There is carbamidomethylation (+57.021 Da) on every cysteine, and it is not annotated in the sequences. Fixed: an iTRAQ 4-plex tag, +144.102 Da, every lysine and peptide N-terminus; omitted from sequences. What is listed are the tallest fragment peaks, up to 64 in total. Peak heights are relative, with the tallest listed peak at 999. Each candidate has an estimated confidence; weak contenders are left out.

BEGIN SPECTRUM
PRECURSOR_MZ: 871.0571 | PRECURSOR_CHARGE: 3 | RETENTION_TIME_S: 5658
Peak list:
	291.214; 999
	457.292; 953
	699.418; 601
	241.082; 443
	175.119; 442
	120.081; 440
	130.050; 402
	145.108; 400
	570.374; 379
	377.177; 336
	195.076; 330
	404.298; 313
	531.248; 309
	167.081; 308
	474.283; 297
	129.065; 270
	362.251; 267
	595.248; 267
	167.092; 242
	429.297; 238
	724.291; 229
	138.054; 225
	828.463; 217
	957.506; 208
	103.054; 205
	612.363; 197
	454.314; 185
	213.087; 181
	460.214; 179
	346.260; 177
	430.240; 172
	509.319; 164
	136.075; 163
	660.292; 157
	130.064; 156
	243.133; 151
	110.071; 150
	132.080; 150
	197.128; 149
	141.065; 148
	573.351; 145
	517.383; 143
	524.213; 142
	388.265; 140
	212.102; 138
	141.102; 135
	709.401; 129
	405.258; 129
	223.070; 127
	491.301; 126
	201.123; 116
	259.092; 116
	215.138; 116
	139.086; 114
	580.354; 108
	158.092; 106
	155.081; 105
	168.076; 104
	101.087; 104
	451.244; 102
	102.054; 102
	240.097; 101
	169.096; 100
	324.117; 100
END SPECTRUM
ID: IAQLEEELEEEQGNMEAM[+15.9949]SDR
Reliability: 0.99
Other contenders: none close
PTMs: oxidation on M18
Precursor error: -2.0 ppm
Share of listed intensity explained: 36%
Bond coverage: 10 of 20
Organism: Homo sapiens
Neutral mass: 2610.149 Da
Order not shown by the fragments: I1-Q3, L8-M15, S19-D20
Peak annotations:
b3 457.292
b5 699.418
y1 175.119
whole tag 145.108
b4 570.374
y3 377.177
y5-CH4SO 531.248
y5 595.248
a3 429.297
y6 724.291
b6 828.463
b7 957.506
y4-CH4SO 460.214
y6-CH4SO 660.292
y4 524.213
y1-NH3 158.092
immonium E 102.054

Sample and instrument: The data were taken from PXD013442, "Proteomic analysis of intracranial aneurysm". The sample under study is from Homo sapiens. Recorded for this sample: material: brain vessel tissue; groups in itraq mix: control and three intracranial aneurysm subgroups (pooled). Cleaved with trypsin. Setup: LTQ Orbitrap, HCD.